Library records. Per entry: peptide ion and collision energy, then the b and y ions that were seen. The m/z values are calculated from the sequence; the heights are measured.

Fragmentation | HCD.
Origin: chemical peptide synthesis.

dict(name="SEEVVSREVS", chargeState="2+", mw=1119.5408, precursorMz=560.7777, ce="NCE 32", productMz=np.array([106.050,205.118,217.082,338.685,346.124,445.193,458.722,490.262,577.294,676.362,775.431,787.394,904.473,916.437,1015.505]), rel_int=np.array([10,2,11,1,16,5,1,7,71,100,40,4,20,14,2]), assignment=["y1+","y2+","b2+","y6++","b3+","b4+","b8++","y4+","y5+","y6+","y7+","b7+","y8+","b8+","b9+"])

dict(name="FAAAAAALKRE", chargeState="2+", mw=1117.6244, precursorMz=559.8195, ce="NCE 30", productMz=np.array([148.060,219.113,290.150,344.211,361.187,379.730,415.248,432.224,450.767,486.285,503.261,545.341,574.298,616.378,687.415,758.452,829.489,900.526]), rel_int=np.array([57,89,94,6,40,23,60,20,97,11,11,29,11,49,100,91,71,94]), assignment=["y1+","b2+","b3+","y6++","b4+","y7++","y8++","b5+","y9++","y10++","b6+","y4+","b7+","y5+","y6+","y7+","y8+","y9+"])

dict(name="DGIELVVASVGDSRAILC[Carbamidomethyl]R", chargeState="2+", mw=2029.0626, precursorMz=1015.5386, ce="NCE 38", productMz=np.array([175.119,286.140,335.150,415.182,448.234,528.266,561.318,617.322,627.335,632.355,652.841,702.375,726.403,751.909,808.451,872.972,875.488,958.025,1047.536,1304.674,1403.742]), rel_int=np.array([34,42,8,68,11,42,5,8,24,16,8,13,5,8,24,5,39,100,8,8,5]), assignment=["y1+","b3+","y2+","b4+","y3+","b5+","y4+","y11++","b6+","y5+","y12++","y13++","b7+","y14++","y15++","y16++","y7+","y18++","y9+","y12+","y13+"])

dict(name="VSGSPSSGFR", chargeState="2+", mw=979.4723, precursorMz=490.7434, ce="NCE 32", productMz=np.array([175.119,187.108,244.129,325.666,331.161,369.182,379.209,466.241,553.273,650.326,737.358,794.379,881.411]), rel_int=np.array([4,33,4,33,7,4,3,7,14,100,11,76,76]), assignment=["y1+","b2+","b3+","y6++","b4+","y7++","y3+","y4+","y5+","y6+","y7+","y8+","y9+"])

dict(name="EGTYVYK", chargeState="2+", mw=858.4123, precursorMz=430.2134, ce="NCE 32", productMz=np.array([147.113,187.071,286.658,310.176,337.181,409.245,572.308,673.356,730.377]), rel_int=np.array([49,2,3,100,1,42,15,3,3]), assignment=["y1+","b2+","y4++","y2+","y5++","y3+","y4+","y5+","y6+"])

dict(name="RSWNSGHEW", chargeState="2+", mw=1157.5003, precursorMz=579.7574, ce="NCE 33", productMz=np.array([205.097,244.140,334.140,413.191,430.220,471.199,477.712,528.220,544.263,615.252,631.295,688.316,729.295,825.375,954.418,1002.406]), rel_int=np.array([10,2,5,100,2,6,90,3,8,3,7,95,2,54,8,2]), assignment=["y1+","b2+","y2+","b7++","b3+","y3+","b8++","y4+","b4+","y5+","b5+","b6+","y6+","b7+","b8+","y8+"])

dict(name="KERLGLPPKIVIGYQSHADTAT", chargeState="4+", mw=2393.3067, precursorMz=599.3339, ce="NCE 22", productMz=np.array([120.066,191.103,448.962,510.322,522.324,566.864,616.398,639.707,663.386,672.940,701.451,701.729,735.411,759.090,782.982,1050.449]), rel_int=np.array([57,4,3,4,3,4,6,1,1,7,1,12,52,100,1,1]), assignment=["y1+","y2+","b12+++","b9++","b14+++","b10++","b11++","b17+++","b18+++","b12++","b13++","b19+++","b20+++","b21+++","b14++","y10+"])